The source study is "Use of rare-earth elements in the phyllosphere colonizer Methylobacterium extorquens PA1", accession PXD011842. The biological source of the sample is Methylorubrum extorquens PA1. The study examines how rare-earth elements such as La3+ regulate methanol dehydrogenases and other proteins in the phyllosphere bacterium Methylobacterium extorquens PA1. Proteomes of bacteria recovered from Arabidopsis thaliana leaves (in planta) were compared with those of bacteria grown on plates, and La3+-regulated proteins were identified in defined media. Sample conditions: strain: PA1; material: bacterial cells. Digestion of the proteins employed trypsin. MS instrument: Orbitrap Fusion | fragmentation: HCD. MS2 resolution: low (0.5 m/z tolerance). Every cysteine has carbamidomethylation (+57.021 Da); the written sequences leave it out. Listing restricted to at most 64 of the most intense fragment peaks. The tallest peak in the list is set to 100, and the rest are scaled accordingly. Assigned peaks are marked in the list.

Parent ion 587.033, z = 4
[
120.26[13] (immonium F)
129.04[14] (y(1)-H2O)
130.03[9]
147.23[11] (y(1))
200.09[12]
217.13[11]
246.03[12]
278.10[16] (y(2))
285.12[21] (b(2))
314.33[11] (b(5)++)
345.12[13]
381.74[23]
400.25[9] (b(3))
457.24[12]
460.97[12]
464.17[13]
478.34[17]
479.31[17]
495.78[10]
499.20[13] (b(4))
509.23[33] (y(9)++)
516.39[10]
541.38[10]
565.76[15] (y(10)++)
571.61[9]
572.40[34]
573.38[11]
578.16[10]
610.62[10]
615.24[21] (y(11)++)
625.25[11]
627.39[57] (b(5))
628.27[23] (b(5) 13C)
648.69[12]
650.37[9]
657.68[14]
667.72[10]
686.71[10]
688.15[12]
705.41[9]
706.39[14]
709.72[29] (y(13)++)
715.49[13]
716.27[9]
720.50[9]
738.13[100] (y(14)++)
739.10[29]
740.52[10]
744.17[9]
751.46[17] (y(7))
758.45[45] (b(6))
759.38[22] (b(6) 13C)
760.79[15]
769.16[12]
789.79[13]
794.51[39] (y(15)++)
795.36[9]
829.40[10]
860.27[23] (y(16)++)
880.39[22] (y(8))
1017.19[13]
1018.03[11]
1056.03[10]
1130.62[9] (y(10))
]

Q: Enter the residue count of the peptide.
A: Residue count: 21.

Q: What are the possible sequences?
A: HFDVQMIGGMVLHESGISEMK (confidence 0.99)

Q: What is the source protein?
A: Protein translocase subunit SecA (secA, B7KUB4), residues 83 to 103.

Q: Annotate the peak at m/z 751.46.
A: m/z 751.46 corresponds to y(7), i.e. the last 7 residues (SGISEMK), charge 1+.